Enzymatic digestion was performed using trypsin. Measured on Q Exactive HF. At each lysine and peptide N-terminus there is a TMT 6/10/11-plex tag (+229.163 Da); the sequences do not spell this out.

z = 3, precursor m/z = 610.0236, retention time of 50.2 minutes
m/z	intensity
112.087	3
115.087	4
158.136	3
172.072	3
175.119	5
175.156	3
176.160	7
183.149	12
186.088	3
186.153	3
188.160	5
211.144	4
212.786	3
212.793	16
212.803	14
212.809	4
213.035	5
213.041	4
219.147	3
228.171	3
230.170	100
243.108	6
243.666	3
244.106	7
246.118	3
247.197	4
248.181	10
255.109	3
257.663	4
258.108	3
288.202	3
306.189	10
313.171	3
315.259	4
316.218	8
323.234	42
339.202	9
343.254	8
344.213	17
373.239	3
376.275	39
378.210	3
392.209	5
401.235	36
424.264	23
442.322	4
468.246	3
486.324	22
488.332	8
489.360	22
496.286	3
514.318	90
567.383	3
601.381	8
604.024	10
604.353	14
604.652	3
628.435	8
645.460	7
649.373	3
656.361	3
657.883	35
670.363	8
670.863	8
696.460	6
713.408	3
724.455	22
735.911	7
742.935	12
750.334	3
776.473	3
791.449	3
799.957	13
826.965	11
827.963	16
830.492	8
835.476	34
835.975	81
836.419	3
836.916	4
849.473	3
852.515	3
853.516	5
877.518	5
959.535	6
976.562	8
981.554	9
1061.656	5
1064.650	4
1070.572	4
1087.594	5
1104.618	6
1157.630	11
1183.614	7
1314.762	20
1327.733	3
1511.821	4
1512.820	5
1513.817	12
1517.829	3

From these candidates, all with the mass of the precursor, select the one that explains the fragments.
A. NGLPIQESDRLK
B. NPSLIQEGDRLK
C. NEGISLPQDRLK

Candidate A.

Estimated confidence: firm
Labelled peaks: 112.087: imm R-NH3; 183.149: int. LP-CO; 211.144: int. LP; 230.170: intact tag; 258.108: int. QE; 316.218: a1; 323.234: y3++; 339.202: int. PIQ; 344.213: b1; 373.239: a2; 376.275: y1; 401.235: b2; 424.264: y5++; 468.246: int. PIQE; 486.324: a3; 489.360: y2; 514.318: b3; 604.024: precursor-H2O+++; 604.353: precursor-NH3+++; 628.435: y3-NH3; 645.460: y3; 649.373: y9-NH3++; 657.883: y9++; 670.363: b10++; 670.863: b10++ iso1; 696.460: a5; 724.455: b5; 742.935: y11++; 830.492: y5-NH3; 852.515: b6; 959.535: y6-NH3; 976.562: y6; 981.554: b7; 1087.594: y7-NH3; 1104.618: y7; 1183.614: b9; 1314.762: y9